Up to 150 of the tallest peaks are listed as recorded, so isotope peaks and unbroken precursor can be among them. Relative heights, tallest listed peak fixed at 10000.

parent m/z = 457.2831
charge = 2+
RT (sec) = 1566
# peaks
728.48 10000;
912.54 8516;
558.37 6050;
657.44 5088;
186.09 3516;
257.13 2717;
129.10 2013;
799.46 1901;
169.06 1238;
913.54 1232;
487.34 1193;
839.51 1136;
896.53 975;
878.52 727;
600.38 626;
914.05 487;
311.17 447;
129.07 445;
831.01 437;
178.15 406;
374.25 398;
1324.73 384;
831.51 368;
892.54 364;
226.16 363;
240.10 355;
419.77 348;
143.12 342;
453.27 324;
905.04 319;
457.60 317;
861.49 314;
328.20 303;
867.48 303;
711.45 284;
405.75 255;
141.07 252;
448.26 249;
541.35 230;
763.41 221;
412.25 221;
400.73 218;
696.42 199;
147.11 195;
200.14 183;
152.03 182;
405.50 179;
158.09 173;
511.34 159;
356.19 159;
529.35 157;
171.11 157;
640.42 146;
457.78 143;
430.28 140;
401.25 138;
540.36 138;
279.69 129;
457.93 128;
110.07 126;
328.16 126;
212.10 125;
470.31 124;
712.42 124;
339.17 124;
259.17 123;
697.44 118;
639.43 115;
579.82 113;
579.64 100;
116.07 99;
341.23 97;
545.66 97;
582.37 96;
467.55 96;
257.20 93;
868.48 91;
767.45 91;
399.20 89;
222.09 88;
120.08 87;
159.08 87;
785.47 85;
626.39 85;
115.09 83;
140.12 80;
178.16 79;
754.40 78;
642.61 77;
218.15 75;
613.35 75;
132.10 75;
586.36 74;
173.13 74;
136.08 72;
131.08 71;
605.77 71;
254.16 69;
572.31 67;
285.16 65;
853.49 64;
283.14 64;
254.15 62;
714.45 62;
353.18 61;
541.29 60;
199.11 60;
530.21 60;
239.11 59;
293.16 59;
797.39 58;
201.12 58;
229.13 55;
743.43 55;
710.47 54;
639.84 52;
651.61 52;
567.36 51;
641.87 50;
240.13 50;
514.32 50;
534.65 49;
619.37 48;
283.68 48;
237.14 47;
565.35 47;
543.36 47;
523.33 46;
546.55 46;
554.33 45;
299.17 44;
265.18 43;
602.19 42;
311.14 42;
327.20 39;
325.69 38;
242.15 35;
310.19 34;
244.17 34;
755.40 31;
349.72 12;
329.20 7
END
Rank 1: GQAVALRAK
Estimated confidence: 99%
PTMs: none | Chemical formula: C39H72N14O11 | Calculated monoisotopic mass: 912.5505 Da | Precursor mass error: +1.3 ppm | Protein: C-terminal-binding protein 1 (CTBP1, Q13363) | Residues: 186-194 | Observed mass: 912.552 Da | Order not fixed by the main ion series: G1-Q2
Peak annotations:
728.48  y7
558.37  y5
657.44  y6
186.09  b2
257.13  b3
129.10  y1-H2O
169.06  b2-NH3
487.34  y4
839.51  y8-NH3
374.25  y3
240.10  b3-NH3
143.12  int AV-CO
328.20  a4
711.45  y7-NH3
541.35  y5-NH3
696.42  b7
147.11  y1
200.14  y2-H2O
158.09  a2
356.19  b4
171.11  int AV
640.42  y6-NH3
279.69  y5^2
470.31  y4-NH3
339.17  b4-NH3
341.23  int ALR
767.45  b8
218.15  y2
239.11  b3-H2O
201.12  y2-NH3
229.13  a3
299.17  int QAV
242.15  int AVA
329.20  a4+i

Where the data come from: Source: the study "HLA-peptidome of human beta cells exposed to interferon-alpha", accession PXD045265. The origin of the sample is Homo sapiens. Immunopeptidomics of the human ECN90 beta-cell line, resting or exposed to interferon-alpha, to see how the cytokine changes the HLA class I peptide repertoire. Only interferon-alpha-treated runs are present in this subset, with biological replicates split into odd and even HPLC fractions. Sample details: strain: ECN90 beta-cell line; material: pancreatic beta cells; treatment: interferon-alpha; fraction: odd HPLC fractions pool. The samples were not digested with a protease. The instrument was Q Exactive HF.